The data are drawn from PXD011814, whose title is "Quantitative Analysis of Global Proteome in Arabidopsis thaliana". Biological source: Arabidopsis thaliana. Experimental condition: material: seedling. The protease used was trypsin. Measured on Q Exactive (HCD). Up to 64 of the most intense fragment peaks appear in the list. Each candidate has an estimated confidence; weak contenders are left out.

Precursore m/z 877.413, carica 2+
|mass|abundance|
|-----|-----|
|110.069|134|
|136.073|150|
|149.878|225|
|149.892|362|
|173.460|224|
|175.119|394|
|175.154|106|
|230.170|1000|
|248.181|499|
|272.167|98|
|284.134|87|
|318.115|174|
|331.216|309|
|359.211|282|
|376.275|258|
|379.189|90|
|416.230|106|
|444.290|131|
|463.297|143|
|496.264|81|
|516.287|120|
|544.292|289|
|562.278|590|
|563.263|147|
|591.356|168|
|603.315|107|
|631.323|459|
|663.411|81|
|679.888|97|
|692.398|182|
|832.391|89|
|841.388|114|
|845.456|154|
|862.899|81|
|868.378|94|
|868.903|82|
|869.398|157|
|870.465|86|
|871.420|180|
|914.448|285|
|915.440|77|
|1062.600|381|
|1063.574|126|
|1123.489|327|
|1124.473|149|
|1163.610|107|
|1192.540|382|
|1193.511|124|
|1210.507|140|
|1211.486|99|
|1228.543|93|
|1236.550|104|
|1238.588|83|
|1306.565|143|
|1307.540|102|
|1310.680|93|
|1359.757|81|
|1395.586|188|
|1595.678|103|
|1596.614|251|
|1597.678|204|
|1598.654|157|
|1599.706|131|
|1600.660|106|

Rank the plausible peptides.
[TMT6plex]-EGQSPWYDNLC[Carbamidomethyl]R (secure, 99%)

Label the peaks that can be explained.
175.119 is y1+, 562.278 is y4+, 1123.489 is y8+, 1210.507 is y9+, 1395.586 is y11+, 359.211 is b1+, 416.230 is b2+, 544.292 is b3+, 631.323 is b4+, 914.448 is b6+, 1192.540 is b8+, 1306.565 is b9+, 318.115 is y2-NH3+, 1193.511 is y9-NH3+, 331.216 is a1+, 516.287 is a3+, 868.903 is prec-NH3++, 136.073 is imm(Y), 230.170 is tag ion, 869.398 is prec-NH3++ M+1

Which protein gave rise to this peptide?
Transaldolase (AN1_LOCUS22108, A0A654G0W2), residues 84 to 95; it is shared, with other genes numbering 1.

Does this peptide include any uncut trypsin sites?
None present.